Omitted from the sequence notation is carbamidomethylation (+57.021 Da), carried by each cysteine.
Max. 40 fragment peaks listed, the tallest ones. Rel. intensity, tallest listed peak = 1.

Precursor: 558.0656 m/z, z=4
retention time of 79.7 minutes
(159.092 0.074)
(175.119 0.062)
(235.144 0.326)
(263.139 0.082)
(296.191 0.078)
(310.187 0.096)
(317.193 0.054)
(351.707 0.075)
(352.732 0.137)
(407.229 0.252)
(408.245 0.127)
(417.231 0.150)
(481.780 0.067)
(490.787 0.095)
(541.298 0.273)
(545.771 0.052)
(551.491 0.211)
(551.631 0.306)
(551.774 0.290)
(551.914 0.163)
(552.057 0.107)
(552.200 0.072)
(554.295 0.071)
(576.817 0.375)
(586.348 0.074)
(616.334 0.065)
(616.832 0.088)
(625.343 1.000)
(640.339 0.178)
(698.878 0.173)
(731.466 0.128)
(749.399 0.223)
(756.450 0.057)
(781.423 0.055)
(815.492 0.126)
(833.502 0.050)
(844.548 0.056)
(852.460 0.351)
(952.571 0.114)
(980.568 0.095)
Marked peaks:
175.119,y1 +R
317.193,y3 +AA
640.339,y6 +PPE
541.298,y9(2+) +WVR
576.817,y10(2+) +A
625.343,y11(2+) +P
417.231,y11(3+)
698.878,y12(2+) +F
749.399,y13(2+) +T
310.187,b5(2+)
833.502,b7 +LT
980.568,b8 +F
490.787,b8(2+)
263.139,y5-H2O(2+)
616.334,y11-H2O(2+)
616.832,y11-NH3(2+)
815.492,b7-H2O
408.245,b7-H2O(2+)
481.780,b8-H2O(2+)
952.571,a8
159.092,imm. W
Likeliest peptide: LHR(me2)SPLTFPAWVRPPEAAR
Match confidence: 85%
Elemental formula: C104H161N31O24 | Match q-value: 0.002 | Protein match: Probable fibrosin-1 (FBRS, Q9HAH7) | Location: 227-245 | Taxon: Homo sapiens | Neutral mass: 2228.233 Da | Stretches of unproven order: L1-P5, W11-R13, P14-E16

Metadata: Biological source: Homo sapiens. Digestion enzyme: trypsin. The technique used to fragment the peptides was HCD.